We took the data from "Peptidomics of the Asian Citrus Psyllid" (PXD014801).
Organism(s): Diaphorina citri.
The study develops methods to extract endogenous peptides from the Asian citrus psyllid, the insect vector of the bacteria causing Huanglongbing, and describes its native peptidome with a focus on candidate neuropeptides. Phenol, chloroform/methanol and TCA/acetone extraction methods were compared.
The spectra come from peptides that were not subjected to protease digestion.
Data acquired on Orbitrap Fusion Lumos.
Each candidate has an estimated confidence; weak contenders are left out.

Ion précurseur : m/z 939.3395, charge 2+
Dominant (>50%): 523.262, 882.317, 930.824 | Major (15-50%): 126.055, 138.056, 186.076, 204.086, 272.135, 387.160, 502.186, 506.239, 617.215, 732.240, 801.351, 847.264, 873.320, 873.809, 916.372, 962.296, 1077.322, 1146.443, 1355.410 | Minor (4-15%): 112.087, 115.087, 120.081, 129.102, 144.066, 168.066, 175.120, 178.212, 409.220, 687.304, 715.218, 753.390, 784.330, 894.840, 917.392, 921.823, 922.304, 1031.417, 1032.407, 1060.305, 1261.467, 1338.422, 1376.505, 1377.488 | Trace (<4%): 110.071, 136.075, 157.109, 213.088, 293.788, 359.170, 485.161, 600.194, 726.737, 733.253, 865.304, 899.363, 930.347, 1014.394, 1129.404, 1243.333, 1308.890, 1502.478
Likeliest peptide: RDDDDDDDDYDFSRN (99%)
Mods: none
Theoretical neutral mass: 1876.6620 Da
Share of listed intensity explained: 65%
Bonds covered: 11 of 14
Protein's organism: Diaphorina citri
Measured neutral mass: 1876.664 Da
Residues whose order the peaks leave open: R1-D2, Y10-D11, S13-R14
Matched peaks: immonium R-NH3 112.087, immonium F 120.081, immonium Y 136.075, b2 272.135, a3 359.170, b3 387.160, b4-NH3 485.161, b4 502.186, y4-NH3 506.239, y4 523.262, b5-NH3 600.194, b5 617.215, b6-NH3 715.218, b6 732.240, y6-NH3 784.330, y6 801.351, b7 847.264, b14++ 873.320, y7-NH3 899.363, y7 916.372, prec-H2O++ 930.347, prec-NH3++ 930.824, b8 962.296, y8-NH3 1014.394, y8 1031.417, b9-NH3 1060.305, b9 1077.322, y9-NH3 1129.404, y9 1146.443, y10 1261.467, b11 1355.410, y11 1376.505, b12 1502.478